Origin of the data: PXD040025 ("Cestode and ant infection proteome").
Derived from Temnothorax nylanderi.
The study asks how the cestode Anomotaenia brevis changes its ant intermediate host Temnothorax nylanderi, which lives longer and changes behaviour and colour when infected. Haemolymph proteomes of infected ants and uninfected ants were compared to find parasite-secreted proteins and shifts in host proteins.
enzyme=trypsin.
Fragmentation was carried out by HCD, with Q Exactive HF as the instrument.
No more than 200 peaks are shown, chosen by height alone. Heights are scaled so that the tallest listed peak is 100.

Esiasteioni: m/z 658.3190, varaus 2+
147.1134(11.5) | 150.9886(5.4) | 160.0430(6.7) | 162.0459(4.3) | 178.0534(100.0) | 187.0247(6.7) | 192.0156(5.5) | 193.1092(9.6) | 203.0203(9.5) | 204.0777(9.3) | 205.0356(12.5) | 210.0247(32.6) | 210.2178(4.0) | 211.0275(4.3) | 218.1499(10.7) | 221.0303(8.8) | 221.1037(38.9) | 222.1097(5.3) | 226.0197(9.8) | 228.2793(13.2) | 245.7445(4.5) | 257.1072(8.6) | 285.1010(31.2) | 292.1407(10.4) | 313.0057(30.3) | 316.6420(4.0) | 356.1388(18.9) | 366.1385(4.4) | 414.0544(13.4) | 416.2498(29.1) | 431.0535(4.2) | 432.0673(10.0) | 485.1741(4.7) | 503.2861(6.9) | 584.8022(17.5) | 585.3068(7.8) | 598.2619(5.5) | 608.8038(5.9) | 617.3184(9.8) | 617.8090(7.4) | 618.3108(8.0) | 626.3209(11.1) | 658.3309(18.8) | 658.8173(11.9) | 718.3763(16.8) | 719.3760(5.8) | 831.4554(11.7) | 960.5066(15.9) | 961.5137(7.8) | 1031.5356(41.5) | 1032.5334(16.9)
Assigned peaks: 1031.5356 is y10+; 221.1037 is b2-CH4SO+; 285.1010 is b2+; 416.2498 is y4+; 356.1388 is b3+; 584.8022 is y11++; 1032.5334 is y10+ isotope; 718.3763 is y7+; 960.5066 is y9+; 831.4554 is y8+; 147.1134 is y1+; 626.3209 is parent-CH4SO++; 218.1499 is y2+; 292.1407 is b3-CH4SO+; 617.3184 is y6+; 257.1072 is a2+; 585.3068 is y11++ isotope; 961.5137 is y9+ isotope; 503.2861 is y5+; 719.3760 is y7+ isotope; 598.2619 is b5+; 222.1097 is b2-CH4SO+ isotope; 485.1741 is b4+
Candidate: M(+15.99)HAEITNSPTAK
Chance of being right: 99%
Modifications: oxidation on M1 | Theoretical neutral mass: 1314.6238 Da | Share of listed intensity explained: 49% | Measured neutral mass: 1314.623 Da | Order taken from the database: P9-T10